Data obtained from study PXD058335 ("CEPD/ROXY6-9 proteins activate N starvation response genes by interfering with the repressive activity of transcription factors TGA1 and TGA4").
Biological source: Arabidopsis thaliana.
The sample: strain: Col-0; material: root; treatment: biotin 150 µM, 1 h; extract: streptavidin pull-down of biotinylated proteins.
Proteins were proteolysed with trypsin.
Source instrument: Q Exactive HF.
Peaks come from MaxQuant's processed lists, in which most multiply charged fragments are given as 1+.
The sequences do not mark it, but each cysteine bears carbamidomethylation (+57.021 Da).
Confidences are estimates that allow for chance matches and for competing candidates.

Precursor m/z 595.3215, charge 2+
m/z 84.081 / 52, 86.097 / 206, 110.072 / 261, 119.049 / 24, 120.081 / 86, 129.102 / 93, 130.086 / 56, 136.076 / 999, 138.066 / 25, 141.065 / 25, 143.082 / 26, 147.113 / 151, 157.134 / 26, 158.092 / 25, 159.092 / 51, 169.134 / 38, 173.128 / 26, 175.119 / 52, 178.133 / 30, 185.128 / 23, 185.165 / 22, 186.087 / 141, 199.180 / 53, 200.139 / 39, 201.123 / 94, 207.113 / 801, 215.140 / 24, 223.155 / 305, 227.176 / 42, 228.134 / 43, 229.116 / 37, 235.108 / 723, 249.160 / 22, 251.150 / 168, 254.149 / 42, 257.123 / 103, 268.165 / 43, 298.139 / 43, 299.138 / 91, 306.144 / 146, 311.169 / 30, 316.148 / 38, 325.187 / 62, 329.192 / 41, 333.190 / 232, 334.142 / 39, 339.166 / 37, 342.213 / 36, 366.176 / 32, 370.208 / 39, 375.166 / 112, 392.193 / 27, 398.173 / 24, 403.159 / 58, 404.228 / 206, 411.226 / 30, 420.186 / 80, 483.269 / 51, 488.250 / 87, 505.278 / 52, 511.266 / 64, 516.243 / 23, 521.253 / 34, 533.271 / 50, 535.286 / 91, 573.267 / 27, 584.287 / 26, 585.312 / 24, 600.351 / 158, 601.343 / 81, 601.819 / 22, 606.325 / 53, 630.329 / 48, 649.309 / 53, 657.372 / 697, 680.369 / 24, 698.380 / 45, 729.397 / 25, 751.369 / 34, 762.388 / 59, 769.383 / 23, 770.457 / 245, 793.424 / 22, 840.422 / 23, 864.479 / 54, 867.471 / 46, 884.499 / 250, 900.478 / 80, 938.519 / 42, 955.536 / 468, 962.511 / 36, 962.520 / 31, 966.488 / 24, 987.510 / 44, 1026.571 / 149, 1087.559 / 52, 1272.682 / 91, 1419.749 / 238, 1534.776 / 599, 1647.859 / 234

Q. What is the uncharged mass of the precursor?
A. That works out to 1188.628 Da: (m/z − 1.00728) × 2.

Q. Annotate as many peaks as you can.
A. y1 +K 147.11 | y2 +W 333.19 | y3 +A 404.23 | y5 +PV 600.35 | y6 +G 657.37 | y6²⁺ 329.19 | y7 +L 770.46 | y8 +N 884.50 | y9 +A 955.54 | y10 +A 1026.57 | b2 +YA 235.11 | b3 +A 306.14 | b4 +N 420.19 | b5 +L 533.27 | y1-H2O 129.10 | y1-NH3 130.09 | y8-NH3 867.47 | y10-NH3²⁺ 505.28 | b4-NH3 403.16 | b5-NH3 516.24 | b6-NH3 573.27 | b8-NH3 769.38 | b9-NH3 840.42 | a2 207.11 | a4 392.19 | internal-AA 143.08 | internal-AN-CO 158.09 | internal-AN 186.09 | internal-NL-CO 200.14 | internal-NL 228.13 | internal-GPV 254.15 | internal-AAN 257.12 | internal-LGP 268.17 | internal-GPVA 325.19 | internal-AANL 370.21 | imm K-NH3 84.08 | imm L/I 86.10 | imm Y 136.08 | imm W 159.09

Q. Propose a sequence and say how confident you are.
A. YAANLGPVAWK
How sure: very high

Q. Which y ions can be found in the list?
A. y1, y2, y3, y5, y6, y7, y8, y9 and y10.

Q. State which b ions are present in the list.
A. b2, b3, b4 and b5.

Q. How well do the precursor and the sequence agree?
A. Compared with the calculated m/z (595.3218), the error amounts to -0.6 ppm.